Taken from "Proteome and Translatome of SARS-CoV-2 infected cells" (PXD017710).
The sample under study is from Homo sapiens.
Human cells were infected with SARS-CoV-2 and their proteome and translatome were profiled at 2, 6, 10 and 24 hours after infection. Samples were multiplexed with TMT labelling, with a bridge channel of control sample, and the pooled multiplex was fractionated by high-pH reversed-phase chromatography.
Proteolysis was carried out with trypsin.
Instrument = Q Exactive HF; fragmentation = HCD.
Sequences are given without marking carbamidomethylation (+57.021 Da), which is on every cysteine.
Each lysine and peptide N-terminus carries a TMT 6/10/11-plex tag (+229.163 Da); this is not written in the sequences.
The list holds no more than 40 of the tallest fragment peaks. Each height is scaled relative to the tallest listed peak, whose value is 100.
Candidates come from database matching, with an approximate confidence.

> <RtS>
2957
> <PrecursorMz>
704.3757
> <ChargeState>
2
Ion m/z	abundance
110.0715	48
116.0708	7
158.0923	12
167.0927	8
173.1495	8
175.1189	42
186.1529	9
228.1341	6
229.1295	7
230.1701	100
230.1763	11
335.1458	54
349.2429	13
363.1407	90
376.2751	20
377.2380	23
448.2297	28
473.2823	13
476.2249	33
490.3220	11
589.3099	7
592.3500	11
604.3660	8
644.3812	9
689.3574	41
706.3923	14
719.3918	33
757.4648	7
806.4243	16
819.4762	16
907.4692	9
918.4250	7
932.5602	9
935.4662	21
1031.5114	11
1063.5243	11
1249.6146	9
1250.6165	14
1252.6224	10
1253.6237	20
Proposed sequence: FLNDSEQVAR - firm
Molecular formula: C58[13C]4H99N16[15N]O20
Precursor mass error: +0.8 ppm
Matched intensity: 46%
Bonds covered: 8 of 9
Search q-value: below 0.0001
Protein: Transmembrane and ubiquitin-like domain-containing protein 1 (TMUB1, Q9BVT8)
Organism: Homo sapiens
Observed mass: 1406.737 Da
Marked peaks:
  230.1701 whole tag
  175.1189 y1
  689.3574 y6
  719.3918 b4
  377.2380 b1
  935.4662 b6
  806.4243 b5
  473.2823 y4
  349.2429 a1
  158.0923 y1-NH3
  1063.5243 b7
  1031.5114 y9
  490.3220 b2
  907.4692 a6
  604.3660 b3
  918.4250 y8
  229.1295 y2-NH3